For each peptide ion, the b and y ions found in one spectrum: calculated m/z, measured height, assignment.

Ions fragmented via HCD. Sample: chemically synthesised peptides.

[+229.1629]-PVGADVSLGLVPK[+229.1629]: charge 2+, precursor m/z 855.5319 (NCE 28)
#1 '376.276': 50 [y1]
#2 '426.291': 90 [b2]
#3 '473.328': 999 [y2]
#4 '483.313': 30 [b3]
#5 '554.350': 40 [b4]
#6 '572.397': 90 [y3]
#7 '669.377': 190 [b5]
#8 '685.481': 20 [y4]
#9 '742.502': 70 [y5]
#10 '768.445': 80 [b6]
#11 '942.619': 40 [y7]
#12 '968.561': 50 [b8]
#13 '1025.583': 60 [b9]
#14 '1041.687': 60 [y8]
#15 '1138.667': 100 [b10]
#16 '1237.735': 200 [b11]
#17 '1284.772': 20 [y11]

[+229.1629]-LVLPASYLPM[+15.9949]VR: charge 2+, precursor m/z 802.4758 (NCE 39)
#1 '175.119': 190 [y1]
#2 '274.187': 70 [y2]
#3 '343.254': 849 [b1]
#4 '442.323': 999 [b2]
#5 '518.276': 30 [y4]
#6 '555.407': 599 [b3]
#7 '631.360': 20 [y5]
#8 '723.497': 40 [b5]
#9 '810.529': 90 [b6]
#10 '973.592': 70 [b7]
#11 '1049.545': 70 [y9]
#12 '1086.676': 70 [b8]
#13 '1162.629': 20 [y10]
#14 '1261.697': 10 [y11]

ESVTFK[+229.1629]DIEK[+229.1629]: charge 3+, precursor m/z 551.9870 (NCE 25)
#1 '217.082': 70 [b2]
#2 '309.705': 20 [y3++]
#3 '316.150': 40 [b3]
#4 '376.276': 250 [y1]
#5 '417.198': 30 [b4]
#6 '461.266': 40 [b6++]
#7 '505.318': 999 [y2]
#8 '518.779': 60 [b7++]
#9 '545.847': 420 [y5++]
#10 '575.321': 50 [b8++]
#11 '618.402': 160 [y3]
#12 '619.381': 440 [y6++]
#13 '669.905': 579 [y7++]
#14 '719.440': 100 [y8++]
#15 '733.429': 340 [y4]
#16 '1036.551': 30 [b7]

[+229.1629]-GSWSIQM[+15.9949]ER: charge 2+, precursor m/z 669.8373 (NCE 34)
#1 '175.119': 999 [y1]
#2 '287.192': 176 [b1]
#3 '304.162': 176 [y2]
#4 '374.224': 235 [b2]
#5 '560.303': 176 [b3]
#6 '647.335': 588 [b4]
#7 '760.419': 353 [b5]
#8 '888.478': 235 [b6]

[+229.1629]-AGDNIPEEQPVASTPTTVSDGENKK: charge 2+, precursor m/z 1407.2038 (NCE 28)
#1 '301.207': 50 [b1]
#2 '358.229': 20 [b2]
#3 '473.256': 579 [b3]
#4 '587.299': 230 [b4]
#5 '700.383': 999 [b5]
#6 '797.435': 20 [b6]
#7 '926.478': 110 [b7]
#8 '977.490': 50 [y9]
#9 '1055.521': 220 [b8]
#10 '1057.516': 60 [y20++]
#11 '1078.537': 20 [y10]
#12 '1114.058': 10 [y21++]
#13 '1175.590': 450 [y11]
#14 '1183.579': 430 [b9]
#15 '1276.638': 120 [y12]
#16 '1280.632': 20 [b10]
#17 '1363.670': 150 [y13]
#18 '1379.700': 110 [b11]
#19 '1434.707': 160 [y14]
#20 '1450.738': 100 [b12]
#21 '1537.770': 50 [b13]
#22 '1630.828': 220 [y16]
#23 '1638.817': 100 [b14]
#24 '1758.887': 30 [y17]
#25 '1887.929': 20 [y18]
#26 '1937.965': 10 [b17]

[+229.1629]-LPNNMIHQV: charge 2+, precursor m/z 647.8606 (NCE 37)
#1 '118.086': 10 [y1]
#2 '246.145': 140 [y2]
#3 '343.254': 629 [b1]
#4 '383.204': 390 [y3]
#5 '440.307': 10 [b2]
#6 '496.288': 20 [y4]
#7 '525.292': 170 [b7++]
#8 '554.350': 160 [b3]
#9 '589.321': 70 [b8++]
#10 '668.393': 839 [b4]
#11 '741.371': 10 [y6]
#12 '799.433': 999 [b5]
#13 '912.517': 629 [b6]
#14 '952.467': 50 [y8]
#15 '1049.576': 40 [b7]

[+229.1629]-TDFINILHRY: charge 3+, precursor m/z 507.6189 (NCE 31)
#1 '238.124': 40 [y3++]
#2 '294.666': 40 [y4++]
#3 '338.182': 60 [y2]
#4 '351.208': 30 [y5++]
#5 '408.230': 30 [y6++]
#6 '446.245': 380 [b2]
#7 '475.241': 430 [y3]
#8 '588.325': 609 [y4]
#9 '593.313': 999 [b3]
#10 '701.409': 200 [y5]
#11 '706.397': 320 [b4]
#12 '815.452': 430 [y6]
#13 '820.440': 519 [b5]
#14 '933.524': 80 [b6]
#15 '1046.608': 20 [b7]